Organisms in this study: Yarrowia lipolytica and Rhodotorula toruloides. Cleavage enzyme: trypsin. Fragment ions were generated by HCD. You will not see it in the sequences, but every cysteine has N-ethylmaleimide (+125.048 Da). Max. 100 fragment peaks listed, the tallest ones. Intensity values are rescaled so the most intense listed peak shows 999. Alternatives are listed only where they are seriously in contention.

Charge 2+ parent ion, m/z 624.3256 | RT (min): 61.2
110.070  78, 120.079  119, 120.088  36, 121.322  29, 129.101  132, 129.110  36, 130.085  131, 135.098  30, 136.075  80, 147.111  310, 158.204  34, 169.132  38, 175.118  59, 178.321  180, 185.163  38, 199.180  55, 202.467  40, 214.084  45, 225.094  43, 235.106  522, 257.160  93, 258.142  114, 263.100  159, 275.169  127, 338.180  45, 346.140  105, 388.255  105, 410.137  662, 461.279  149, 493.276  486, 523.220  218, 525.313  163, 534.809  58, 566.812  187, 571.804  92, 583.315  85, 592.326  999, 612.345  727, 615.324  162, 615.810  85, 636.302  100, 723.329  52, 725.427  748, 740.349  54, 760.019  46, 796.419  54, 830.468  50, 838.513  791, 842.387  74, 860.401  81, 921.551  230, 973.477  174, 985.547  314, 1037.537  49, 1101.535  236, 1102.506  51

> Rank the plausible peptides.
  DFM[Oxidation]LLSHLQK, 99%

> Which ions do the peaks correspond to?
prec-CH4SO++ 592.326, y7+ 838.513, y6+ 725.427, y5+ 612.345, b3+ 410.137, a2+ 235.106, y8++ 493.276, y8+ 985.547, y1+ 147.111, b9+ 1101.535, y8-CH4SO+ 921.551, b4+ 523.220, y9++ 566.812, b8+ 973.477, y4+ 525.313, prec-H2O++ 615.324, b2+ 263.100, y8-CH4SO++ 461.279, y1-H2O+ 129.101, y1-NH3+ 130.085, y2+ 275.169, imm. F 120.079, y2-NH3+ 258.142, b3-CH4SO+ 346.140, y3+ 388.255, b5+ 636.302, y2-H2O+ 257.160, prec-NH3++ 615.810, b7+ 860.401, imm. H 110.070, b7-H2O+ 842.387, y9-CH4SO++ 534.809, b6+ 723.329, b9-CH4SO+ 1037.537, LSH internal 338.180